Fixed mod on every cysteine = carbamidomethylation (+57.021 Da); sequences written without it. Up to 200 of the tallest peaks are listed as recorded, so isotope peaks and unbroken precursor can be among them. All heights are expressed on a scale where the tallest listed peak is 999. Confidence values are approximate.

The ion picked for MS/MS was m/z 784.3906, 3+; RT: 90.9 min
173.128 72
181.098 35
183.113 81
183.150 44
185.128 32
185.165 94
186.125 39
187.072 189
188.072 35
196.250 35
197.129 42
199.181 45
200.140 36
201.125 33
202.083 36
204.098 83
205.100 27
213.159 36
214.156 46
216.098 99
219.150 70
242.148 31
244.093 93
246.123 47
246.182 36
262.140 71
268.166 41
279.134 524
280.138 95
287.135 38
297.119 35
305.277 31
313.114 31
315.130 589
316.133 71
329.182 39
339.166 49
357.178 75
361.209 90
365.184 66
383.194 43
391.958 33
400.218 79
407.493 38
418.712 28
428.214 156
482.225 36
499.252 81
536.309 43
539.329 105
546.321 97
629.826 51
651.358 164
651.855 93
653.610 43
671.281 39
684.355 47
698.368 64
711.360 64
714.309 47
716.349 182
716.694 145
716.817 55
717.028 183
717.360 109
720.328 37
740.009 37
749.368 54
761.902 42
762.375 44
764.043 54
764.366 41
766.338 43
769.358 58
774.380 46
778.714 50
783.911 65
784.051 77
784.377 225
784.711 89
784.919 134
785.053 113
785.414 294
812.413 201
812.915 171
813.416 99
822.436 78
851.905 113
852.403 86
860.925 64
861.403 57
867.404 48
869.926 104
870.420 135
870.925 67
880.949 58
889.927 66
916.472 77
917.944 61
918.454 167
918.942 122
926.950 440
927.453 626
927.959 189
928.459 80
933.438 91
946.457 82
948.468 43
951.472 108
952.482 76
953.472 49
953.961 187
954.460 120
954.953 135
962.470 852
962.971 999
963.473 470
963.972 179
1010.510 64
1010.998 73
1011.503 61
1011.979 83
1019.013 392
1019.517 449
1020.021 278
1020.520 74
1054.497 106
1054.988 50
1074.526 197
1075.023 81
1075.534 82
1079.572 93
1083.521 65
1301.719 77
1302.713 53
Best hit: ADQLANDTENSLKEFEGKVDK (90%)
PTMs: none; Monoisotopic mass: 2350.1288 Da; Precursor mass error: +9.0 ppm; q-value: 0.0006; Protein match: Import motor subunit, mitochondrial (SSC1, P0CS90); Protein's organism: Saccharomyces cerevisiae; Observed mass: 2350.150 Da
Ions assigned: [(173.128, "internal SL-CO"), (183.113, "internal SL-H2O"), (185.128, "internal LA"), (186.125, "internal GK"), (187.072, "b2"), (201.125, "internal SL"), (202.083, "internal NS"), (214.156, "internal QL-CO"), (216.098, "internal DQ-CO"), (242.148, "internal QL"), (244.093, "internal DQ"), (262.140, "y2"), (287.135, "a3"), (297.119, "b3-H2O"), (315.130, "b3"), (316.133, "b3 iso1"), (329.182, "y6-H2O(2+)"), (357.178, "internal DQL"), (361.209, "y3"), (400.218, "a4"), (428.214, "b4"), (482.225, "b5-NH3"), (499.252, "b5"), (546.321, "y5"), (778.714, "precursor-NH3(3+)"), (812.413, "y14(2+)"), (812.915, "y14(2+) iso1"), (813.416, "y14(2+) iso2"), (822.436, "y7"), (860.925, "y15-H2O(2+)"), (869.926, "y15(2+)"), (870.420, "y15(2+) iso1"), (870.925, "y15(2+) iso2"), (917.944, "y16-H2O(2+)"), (926.950, "y16(2+)"), (927.453, "y16(2+) iso1"), (927.959, "y16(2+) iso2"), (928.459, "y16(2+) iso3"), (951.472, "y8"), (952.482, "y8 iso1"), (953.472, "y17-H2O(2+)"), (953.961, "y17-NH3(2+)"), (954.460, "y17-NH3(2+) iso1"), (962.470, "y17(2+)"), (962.971, "y17(2+) iso1"), (963.473, "y17(2+) iso2"), (963.972, "y17(2+) iso3"), (1019.013, "y18(2+)"), (1019.517, "y18(2+) iso1"), (1020.021, "y18(2+) iso2"), (1020.520, "y18(2+) iso3"), (1074.526, "y19-NH3(2+)"), (1075.023, "y19-NH3(2+) iso1"), (1075.534, "y19-NH3(2+) iso2"), (1079.572, "y9")]

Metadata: The sample was obtained from Saccharomyces cerevisiae. Conditions of this sample: treatment: anti-FLAG pull-down (bait Xrn1-FLAG); extract: SDS-PAGE in-gel tryptic digest. Enzyme: trypsin. The fragmentation method was HCD, and the measurements were made on Q Exactive.